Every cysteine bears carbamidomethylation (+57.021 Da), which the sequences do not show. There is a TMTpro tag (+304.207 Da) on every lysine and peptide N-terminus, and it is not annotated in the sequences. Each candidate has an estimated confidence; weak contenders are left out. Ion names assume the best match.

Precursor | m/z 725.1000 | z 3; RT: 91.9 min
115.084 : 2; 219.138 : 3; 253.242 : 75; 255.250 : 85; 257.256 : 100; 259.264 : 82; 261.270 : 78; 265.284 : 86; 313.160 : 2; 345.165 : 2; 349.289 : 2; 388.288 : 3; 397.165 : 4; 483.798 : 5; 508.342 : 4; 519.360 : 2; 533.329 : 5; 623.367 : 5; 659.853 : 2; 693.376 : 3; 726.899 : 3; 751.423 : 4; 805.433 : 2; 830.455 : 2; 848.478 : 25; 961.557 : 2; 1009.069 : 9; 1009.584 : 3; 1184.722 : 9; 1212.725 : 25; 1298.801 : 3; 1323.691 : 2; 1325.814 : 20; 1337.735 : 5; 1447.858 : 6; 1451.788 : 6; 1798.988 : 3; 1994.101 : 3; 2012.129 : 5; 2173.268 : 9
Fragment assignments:
508.342	y2
623.367	y3
751.423	y4
848.478	y5
961.557	y6
483.798	b3++
533.329	b4++
1212.725	b5
1325.814	b6
830.455	y5-H2O
1184.722	a5
2173.268	parent
Peptide candidates:
1. NKDVFIPQDGK	fairly confident
PTMs: only the fixed ones
Calculated mass: 2172.2724 Da
Explained intensity: 17%
Bond coverage: 7 of 10
Observed mass: 2172.278 Da
Order not fixed by the main ion series: N1-D3, G10-K11

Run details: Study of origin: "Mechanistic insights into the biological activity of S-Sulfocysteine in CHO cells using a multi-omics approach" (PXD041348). The sample is from Cricetulus griseus. Conditions of this sample: run type: fraction series; strain: CHO-K1 GS; material: cells; extract: tryptic peptides, high pH reversed-phase fraction; fraction: fraction 3. The digest was prepared with trypsin. Run on timsTOF Pro.